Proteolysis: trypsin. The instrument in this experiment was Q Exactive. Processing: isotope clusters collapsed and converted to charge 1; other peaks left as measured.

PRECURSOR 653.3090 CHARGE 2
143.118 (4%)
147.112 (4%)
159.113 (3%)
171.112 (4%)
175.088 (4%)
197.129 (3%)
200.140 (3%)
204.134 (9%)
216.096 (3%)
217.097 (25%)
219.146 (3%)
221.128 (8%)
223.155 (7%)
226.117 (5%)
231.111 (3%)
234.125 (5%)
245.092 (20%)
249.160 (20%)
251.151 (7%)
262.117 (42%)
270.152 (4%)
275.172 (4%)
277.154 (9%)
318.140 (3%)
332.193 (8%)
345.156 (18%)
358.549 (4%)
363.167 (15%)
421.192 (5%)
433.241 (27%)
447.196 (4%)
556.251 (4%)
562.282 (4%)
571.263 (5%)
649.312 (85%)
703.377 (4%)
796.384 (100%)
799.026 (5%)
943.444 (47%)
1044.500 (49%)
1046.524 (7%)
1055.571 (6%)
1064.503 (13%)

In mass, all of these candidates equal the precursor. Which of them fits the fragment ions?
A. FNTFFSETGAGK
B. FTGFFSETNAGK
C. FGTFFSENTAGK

Answer: A
Matched ions (b and y): 12 for A, 3 for B and 3 for C.

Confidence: 99%
Peak labels: y1 147.112; y2 204.134; int NT 216.096; a2 234.125; b2-NH3 245.092; b2 262.117; y3 275.172; y4 332.193; b3-H2O 345.156; b3 363.167; y5 433.241; y6 562.282; y11-NH3++ 571.263; y7 649.312; y8 796.384; y9 943.444; y10 1044.500